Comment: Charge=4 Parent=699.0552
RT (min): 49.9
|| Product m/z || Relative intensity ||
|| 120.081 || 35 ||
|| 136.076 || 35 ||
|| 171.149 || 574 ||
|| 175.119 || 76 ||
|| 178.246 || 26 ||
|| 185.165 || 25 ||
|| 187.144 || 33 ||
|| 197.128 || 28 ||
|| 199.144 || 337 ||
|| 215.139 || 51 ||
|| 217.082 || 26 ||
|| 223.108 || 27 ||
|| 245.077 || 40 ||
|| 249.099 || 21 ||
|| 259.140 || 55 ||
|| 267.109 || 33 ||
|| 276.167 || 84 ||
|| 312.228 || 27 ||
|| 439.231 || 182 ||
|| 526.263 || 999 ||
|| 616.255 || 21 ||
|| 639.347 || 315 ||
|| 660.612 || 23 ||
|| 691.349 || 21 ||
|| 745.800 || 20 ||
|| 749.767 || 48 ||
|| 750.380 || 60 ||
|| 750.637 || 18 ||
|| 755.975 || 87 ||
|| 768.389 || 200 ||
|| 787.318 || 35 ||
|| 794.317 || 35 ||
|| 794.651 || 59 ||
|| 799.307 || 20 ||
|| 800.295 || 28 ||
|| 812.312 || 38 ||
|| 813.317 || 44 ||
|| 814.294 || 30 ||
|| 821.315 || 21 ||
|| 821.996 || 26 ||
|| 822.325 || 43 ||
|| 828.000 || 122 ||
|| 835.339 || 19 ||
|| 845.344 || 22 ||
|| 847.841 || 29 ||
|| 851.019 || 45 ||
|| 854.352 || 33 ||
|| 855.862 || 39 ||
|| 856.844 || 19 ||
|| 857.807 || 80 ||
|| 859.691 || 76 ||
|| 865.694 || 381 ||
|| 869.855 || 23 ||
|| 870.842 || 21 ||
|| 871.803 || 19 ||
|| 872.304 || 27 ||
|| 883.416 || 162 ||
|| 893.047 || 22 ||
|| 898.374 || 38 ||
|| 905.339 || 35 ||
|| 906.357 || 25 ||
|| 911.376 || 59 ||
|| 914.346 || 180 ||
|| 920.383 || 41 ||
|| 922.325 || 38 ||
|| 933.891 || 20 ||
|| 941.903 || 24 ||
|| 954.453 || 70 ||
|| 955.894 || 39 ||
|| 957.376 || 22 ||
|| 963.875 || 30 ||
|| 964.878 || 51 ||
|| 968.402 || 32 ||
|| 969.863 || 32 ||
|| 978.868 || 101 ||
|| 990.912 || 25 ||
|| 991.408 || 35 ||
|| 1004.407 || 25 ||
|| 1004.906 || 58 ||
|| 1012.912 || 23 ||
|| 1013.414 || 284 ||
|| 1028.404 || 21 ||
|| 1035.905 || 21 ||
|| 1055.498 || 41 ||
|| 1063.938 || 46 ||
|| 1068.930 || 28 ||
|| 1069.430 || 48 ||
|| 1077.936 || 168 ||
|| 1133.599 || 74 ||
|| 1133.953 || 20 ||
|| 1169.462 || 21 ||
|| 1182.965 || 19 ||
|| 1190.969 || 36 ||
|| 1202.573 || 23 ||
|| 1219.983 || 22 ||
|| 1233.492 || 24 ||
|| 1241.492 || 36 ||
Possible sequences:
#1 VVLTDGNDFYC[Carbamidomethyl]PATFTADEISYTR plus a calcium ion in place of two protons (+37.947 Da), site not determined (confidence 90%)
Fragment matches: {"y4": 526.263, "a2": 171.149, "b2": 199.144, "y5": 639.347, "y6": 768.389, "y3": 439.231, "y7": 883.416, "y2": 276.167, "y1": 175.119, "y8": 954.453, "y6-18": 750.380, "y2-17": 259.140, "int(LT)": 215.139, "y9": 1055.498, "int(DE)": 245.077, "y20^2": 1190.969, "y21^2": 1241.492, "imm(Y)": 136.076, "imm(F)": 120.081, "int(LT-28)": 187.144, "int(LT-18)": 197.128, "b3": 312.228, "int(TD)": 217.082, "y10": 1202.573}

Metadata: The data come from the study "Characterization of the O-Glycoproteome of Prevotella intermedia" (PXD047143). The origin of the sample is Prevotella intermedia ATCC 25611 = DSM 20706. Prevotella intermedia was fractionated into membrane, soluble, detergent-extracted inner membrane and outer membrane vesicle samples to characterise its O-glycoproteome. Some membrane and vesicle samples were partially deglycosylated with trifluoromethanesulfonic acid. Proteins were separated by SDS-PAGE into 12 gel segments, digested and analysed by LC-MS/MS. Sample details: strain: ATCC 25611. The peptides result from digestion with trypsin. The peptides were measured on Orbitrap Fusion Lumos.